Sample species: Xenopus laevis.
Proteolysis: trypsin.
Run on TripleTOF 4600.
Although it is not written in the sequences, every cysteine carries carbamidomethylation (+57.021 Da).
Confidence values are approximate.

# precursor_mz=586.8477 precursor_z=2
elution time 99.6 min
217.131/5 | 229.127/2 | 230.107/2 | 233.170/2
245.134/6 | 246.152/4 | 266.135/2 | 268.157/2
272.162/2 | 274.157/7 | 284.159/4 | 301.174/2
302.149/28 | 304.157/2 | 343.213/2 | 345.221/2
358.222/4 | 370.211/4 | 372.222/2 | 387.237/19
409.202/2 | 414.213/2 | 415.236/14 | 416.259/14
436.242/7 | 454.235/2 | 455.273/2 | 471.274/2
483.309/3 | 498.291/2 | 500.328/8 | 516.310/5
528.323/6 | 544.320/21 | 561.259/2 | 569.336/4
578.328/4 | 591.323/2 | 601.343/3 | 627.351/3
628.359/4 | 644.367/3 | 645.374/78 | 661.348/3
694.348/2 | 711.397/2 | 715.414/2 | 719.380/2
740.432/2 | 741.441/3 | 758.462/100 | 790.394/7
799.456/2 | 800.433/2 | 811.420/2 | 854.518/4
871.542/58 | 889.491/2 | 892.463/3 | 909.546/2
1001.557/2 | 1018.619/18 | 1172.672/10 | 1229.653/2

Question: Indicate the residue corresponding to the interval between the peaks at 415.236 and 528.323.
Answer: The match is leucine or isoleucine (L/I): gap 113.087, residue mass 113.084.

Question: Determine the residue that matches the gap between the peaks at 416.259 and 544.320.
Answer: The residue mass of glutamine (Q) is 128.059, which matches the gap of 128.061.

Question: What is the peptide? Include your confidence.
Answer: GPFLITQAVAR [very strong]

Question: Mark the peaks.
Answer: 758.462 y7+, 645.374 y6+, 871.542 y8+, 302.149 b3+, 544.320 y5+, 387.237 a4+, 1018.619 y9+, 415.236 b4+, 416.259 y4+, 500.328 a5+, 274.157 a3+, 528.323 b5+, 854.518 y8-NH3+, 578.328 precursor-NH3++, 246.152 y2+, 370.211 int(QAVA), 627.351 y6-H2O+, 345.221 y3+, 229.127 y2-NH3+, 740.432 y7-H2O+, 811.420 b8-NH3+